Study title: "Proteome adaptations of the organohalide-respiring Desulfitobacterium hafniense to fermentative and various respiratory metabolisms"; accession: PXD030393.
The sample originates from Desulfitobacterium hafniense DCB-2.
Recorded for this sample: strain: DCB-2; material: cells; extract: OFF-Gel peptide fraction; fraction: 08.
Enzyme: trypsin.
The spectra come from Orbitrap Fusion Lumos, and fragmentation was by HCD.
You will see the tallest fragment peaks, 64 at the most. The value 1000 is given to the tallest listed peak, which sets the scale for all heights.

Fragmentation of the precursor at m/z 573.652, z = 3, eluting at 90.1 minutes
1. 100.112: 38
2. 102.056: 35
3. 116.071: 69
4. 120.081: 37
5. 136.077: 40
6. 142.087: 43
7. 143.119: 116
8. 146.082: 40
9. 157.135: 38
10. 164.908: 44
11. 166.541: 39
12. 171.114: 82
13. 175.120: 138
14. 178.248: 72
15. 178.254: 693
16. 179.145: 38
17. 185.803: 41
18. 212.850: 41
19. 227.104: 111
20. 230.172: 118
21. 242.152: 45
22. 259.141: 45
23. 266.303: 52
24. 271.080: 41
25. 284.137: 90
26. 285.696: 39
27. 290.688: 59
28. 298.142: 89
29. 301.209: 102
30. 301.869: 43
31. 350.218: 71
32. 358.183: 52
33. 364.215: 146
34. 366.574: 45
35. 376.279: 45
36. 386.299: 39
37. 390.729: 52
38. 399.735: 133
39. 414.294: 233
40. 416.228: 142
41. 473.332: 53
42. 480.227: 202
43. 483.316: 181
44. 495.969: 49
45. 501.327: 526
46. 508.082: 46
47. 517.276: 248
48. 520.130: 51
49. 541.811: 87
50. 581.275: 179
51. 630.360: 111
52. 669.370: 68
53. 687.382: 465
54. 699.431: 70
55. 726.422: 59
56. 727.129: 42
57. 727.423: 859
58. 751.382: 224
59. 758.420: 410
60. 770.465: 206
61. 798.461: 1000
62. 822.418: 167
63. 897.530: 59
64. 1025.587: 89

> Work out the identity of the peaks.
102.056 = immonium E, 143.119 = int AV-CO, 171.114 = int AV, 175.120 = y(1), 227.104 = int PE, 230.172 = cleaved tag, 242.152 = int AVA, 259.141 = y(2)-NH3, 298.142 = int PEA, 301.209 = b(1), 386.299 = a(2), 414.294 = b(2), 416.228 = y(4)-CH4SO, 473.332 = a(3), 480.227 = y(4), 483.316 = b(3)-H2O, 501.327 = b(3), 517.276 = y(5)-CH4SO, 581.275 = y(5), 630.360 = y(6)-CH4SO, 687.382 = y(7)-CH4SO, 699.431 = a(5), 727.423 = b(5), 751.382 = y(7), 758.420 = y(8)-CH4SO, 770.465 = a(6), 798.461 = b(6), 822.418 = y(8), 897.530 = b(7), 1025.587 = b(9)

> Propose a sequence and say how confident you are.
(+229.16)-AISPEAVAGLTGM(+15.99)TR
Reliability: secure

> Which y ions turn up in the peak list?
y1, y4, y5, y7 and y8.